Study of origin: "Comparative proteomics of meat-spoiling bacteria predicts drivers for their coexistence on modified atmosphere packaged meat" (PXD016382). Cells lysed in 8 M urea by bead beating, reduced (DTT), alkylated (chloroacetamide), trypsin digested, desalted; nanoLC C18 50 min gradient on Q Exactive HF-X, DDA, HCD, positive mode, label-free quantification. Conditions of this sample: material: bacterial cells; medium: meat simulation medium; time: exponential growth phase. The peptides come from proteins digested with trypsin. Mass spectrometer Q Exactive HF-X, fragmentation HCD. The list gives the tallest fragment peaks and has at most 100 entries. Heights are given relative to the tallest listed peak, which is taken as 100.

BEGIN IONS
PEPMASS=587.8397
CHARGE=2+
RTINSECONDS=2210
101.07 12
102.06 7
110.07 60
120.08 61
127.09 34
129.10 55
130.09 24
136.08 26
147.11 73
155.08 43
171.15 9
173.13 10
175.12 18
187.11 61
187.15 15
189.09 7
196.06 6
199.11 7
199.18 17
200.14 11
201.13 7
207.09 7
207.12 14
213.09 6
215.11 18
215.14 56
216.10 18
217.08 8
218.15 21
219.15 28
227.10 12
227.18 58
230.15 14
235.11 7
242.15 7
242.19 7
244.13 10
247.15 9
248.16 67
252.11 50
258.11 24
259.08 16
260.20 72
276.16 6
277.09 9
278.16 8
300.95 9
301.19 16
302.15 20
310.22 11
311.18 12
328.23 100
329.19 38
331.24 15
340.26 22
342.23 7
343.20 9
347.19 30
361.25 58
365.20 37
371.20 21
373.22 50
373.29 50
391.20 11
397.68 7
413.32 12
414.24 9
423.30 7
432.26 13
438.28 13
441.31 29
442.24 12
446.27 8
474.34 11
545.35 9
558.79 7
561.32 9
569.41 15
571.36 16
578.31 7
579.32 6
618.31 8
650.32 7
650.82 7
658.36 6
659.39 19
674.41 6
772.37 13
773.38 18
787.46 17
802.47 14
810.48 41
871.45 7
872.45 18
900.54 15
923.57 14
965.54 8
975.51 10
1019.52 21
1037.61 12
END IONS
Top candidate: HNIPVLQPEK - confident, 99%
Mass error: +12.1 ppm
Share of listed intensity explained: 26%
Bonds covered: 8 of 9
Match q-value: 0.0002
Explained peaks: 147.11 y1; 276.16 y2; 373.22 y3; 810.48 y7; 923.57 y8; 1037.61 y9; 252.11 b2; 365.20 b3; 561.32 b5; 674.41 b6; 802.47 b7; 129.10 y1-H2O; 130.09 y1-NH3; 347.19 b3-H2O; 579.32 parent-NH3²⁺; 310.22 internal-IPV; 423.30 internal-IPVL; 438.28 internal-PVLQ; 101.07 imm. Q; 102.06 imm. E; 110.07 imm. H
Apparently also in the isolation window: EM(+15.99)IQNISAVR (2+, m/z 588.81): 175.12 y1; 277.09 b2; 432.26 y4; 659.39 y6; 787.46 y7; 900.54 y8